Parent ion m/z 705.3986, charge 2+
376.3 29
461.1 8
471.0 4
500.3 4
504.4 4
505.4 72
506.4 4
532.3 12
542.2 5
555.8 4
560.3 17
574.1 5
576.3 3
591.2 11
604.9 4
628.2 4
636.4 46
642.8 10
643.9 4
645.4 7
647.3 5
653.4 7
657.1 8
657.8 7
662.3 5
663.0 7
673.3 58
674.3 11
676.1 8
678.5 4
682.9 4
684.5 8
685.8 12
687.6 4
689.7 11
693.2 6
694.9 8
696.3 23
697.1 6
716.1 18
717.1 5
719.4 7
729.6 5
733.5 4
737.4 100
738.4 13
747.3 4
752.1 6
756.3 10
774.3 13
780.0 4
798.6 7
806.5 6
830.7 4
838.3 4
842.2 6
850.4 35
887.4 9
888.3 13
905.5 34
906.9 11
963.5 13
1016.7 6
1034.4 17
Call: VEAFLITMEK(tmt)
Confidence: 0.99
Modifications: a TMT 6/10/11-plex tag on K10; Chemical formula: C62[13C]4H109N12[15N]O18S; Calculated monoisotopic mass: 1408.7839 Da; Share of listed intensity explained: 65%; Bonds covered: 7 of 9; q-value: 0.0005; Order taken from the database: V1-E2, A3-F4
Ions assigned:
* 376.3 = y1 +K(tmt)
* 505.4 = y2 +E
* 636.4 = y3 +M
* 737.4 = y4 +T
* 850.4 = y5 +I
* 963.5 = y6 +L
* 591.2 = y8^2 +AF
* 560.3 = b5
* 673.3 = b6 +I
* 774.3 = b7 +T
* 905.5 = b8 +M
* 1034.4 = b9 +E
* 719.4 = y4-18
* 542.2 = b5-18
* 756.3 = b7-18
* 887.4 = b8-18
* 696.3 = prec-18^2
* 506.4 = y2 13C
* 674.3 = b6 13C
* 738.4 = y4 13C

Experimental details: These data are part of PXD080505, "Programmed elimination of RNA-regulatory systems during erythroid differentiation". The study covers Homo sapiens and Mus musculus. Conditions of this sample: material: sorted blood reticulocytes; method: TMT multiplexed, SPS-MS3 with FAIMS; fraction: BPRP fraction 05. For digestion, trypsin was used. The method of fragmentation was CID. Fragment tolerance: 0.5 m/z.